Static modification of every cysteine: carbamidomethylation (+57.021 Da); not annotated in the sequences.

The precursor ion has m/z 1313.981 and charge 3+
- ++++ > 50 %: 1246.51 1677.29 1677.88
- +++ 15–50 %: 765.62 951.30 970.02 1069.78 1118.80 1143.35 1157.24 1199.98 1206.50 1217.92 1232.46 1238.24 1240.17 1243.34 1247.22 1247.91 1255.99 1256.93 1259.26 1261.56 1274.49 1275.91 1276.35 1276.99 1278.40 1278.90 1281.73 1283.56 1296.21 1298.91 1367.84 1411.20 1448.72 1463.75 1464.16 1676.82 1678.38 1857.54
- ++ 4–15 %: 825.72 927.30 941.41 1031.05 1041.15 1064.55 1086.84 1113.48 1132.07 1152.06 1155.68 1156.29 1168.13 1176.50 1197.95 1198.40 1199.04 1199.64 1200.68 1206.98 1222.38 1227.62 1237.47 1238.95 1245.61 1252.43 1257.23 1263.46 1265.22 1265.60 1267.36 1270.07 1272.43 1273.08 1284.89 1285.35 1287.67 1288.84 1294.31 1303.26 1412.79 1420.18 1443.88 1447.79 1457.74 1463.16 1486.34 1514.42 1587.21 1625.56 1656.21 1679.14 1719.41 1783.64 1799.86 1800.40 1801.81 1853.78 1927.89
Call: NLNGSTPQTTSFAQ(+0.98)PSGISLGPDLKEAYIADSESSSIR 15%; or NLNGSTPQTTSFAQPSGISLGPDLKEAYIADSESSSIR picked at isotope +1 10%
Deamidation and a 13C precursor both add about 1 Da.
Precursor neutral mass: 3938.921 Da
Fragment annotation under the best match: 951.30 [y_9], 1064.55 [y_10], 1069.78 [y_20^2], 1198.40 [y_23^2], 1227.62 [y_11], 1246.51 [y_24^2], 1276.35 [y_37^3], 1420.18 [y_27^2], 1448.72 [b_14], 1463.75 [y_28^2], 1514.42 [y_29^2], 1677.29 [y_32^2], 1783.64 [b_35^2 or y_16], 1799.86 [y_35^2]

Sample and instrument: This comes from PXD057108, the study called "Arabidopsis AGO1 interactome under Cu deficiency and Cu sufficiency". organism=Arabidopsis thaliana. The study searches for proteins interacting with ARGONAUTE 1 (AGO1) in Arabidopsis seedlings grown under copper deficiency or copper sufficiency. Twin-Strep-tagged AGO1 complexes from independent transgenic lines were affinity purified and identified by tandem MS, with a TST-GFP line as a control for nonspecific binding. Recorded for this sample: strain: Col-0; material: seedlings; time: 12 days growth; extract: Strep-Tactin affinity purification of TST-AGO1 complexes. The enzyme used for digestion was trypsin. Instrument = Orbitrap Fusion; fragmentation = CID. Low-resolution MS/MS; allow 0.5 m/z on fragment masses.